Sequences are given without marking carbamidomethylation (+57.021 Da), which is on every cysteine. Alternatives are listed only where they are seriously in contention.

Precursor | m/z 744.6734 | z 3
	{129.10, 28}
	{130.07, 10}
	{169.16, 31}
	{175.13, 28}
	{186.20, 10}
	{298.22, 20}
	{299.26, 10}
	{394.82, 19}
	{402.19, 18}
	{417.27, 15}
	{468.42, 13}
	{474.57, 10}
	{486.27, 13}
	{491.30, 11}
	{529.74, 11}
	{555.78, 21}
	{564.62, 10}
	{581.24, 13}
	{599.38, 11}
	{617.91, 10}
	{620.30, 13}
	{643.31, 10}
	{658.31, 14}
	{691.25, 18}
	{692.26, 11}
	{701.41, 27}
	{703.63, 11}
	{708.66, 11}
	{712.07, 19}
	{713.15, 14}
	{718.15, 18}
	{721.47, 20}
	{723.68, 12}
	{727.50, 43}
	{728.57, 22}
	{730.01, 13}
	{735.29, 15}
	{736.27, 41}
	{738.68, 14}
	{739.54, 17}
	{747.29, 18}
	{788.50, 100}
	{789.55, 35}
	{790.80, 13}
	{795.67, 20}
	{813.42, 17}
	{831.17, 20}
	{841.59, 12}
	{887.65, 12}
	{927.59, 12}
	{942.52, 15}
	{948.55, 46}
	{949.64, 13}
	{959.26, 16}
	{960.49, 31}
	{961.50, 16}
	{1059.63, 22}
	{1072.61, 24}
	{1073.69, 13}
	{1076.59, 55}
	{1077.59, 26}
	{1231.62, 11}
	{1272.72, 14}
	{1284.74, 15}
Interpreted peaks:
491.30  y4
620.30  y5
691.25  y6
788.50  y7
394.82  y7^2
948.55  y8
1076.59  y9
1272.72  y11
959.26  y17^2
417.27  b4
813.42  b8
960.49  b9
1284.74  b12
298.22  b3-H2O
942.52  b9-H2O
175.13  y1 or a2
789.55  y7 M+1
949.64  y8 M+1
961.50  b9 M+1
1077.59  y9 M+1
Proposed sequence: DSLTASHTM(ox)PVQCPAETNTR, almost certain, 99%
Modified residues: oxidation on M9 | Elemental formula: C89H146N28O35S2 | Monoisotopic mass: 2230.9947 Da | Share of listed intensity explained: 42% | Cleavages seen: 10 of 19 | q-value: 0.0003 | Precursor neutral mass: 2230.998 Da

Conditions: Taxon: Toxoplasma gondii. Digestion: trypsin. Data acquired on Orbitrap Eclipse. Low-resolution MS/MS; allow 0.5 m/z on fragment masses.